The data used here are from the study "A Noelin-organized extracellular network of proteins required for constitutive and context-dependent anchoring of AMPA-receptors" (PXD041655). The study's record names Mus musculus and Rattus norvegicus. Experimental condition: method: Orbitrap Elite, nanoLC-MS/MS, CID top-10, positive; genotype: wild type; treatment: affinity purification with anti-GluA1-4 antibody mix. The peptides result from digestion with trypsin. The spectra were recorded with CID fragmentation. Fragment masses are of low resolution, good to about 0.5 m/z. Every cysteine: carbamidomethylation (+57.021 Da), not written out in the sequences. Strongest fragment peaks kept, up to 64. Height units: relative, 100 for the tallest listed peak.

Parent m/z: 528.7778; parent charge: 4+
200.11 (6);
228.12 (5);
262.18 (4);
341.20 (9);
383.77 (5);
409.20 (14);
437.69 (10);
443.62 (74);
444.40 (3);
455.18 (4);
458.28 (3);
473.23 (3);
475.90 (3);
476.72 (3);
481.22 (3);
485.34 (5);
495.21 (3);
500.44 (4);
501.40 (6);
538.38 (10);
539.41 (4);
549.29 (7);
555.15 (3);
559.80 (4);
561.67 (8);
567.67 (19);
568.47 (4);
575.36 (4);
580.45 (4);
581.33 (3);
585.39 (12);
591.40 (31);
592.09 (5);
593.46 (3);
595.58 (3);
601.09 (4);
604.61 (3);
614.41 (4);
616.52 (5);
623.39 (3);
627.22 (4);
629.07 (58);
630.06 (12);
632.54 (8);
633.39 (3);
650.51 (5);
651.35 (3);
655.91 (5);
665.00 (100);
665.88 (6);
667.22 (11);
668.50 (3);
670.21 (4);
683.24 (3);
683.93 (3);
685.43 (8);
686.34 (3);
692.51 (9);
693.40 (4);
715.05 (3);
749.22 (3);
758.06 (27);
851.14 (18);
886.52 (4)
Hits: {"NLIAWSVPLESKDDDGKPK": "99%"}
Mods: none
Formula: C94H150N24O31
Bonds covered: 8 of 18
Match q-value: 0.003
Neutral mass: 2111.082 Da
Stretches of unproven order: N1-L2, P8-L9, S11-K19
Peak annotations:
* 200.11 = a2
* 228.12 = b2
* 341.20 = b3
* 443.62 = y12+++
* 495.21 = y9++
* 559.80 = y10++
* 567.67 = y15+++
* 591.40 = y16+++
* 629.07 = y17+++
* 665.00 = y12++
* 685.43 = b6
* 686.34 = b6 iso1
* 758.06 = y14++
* 851.14 = y15++
* 886.52 = y16++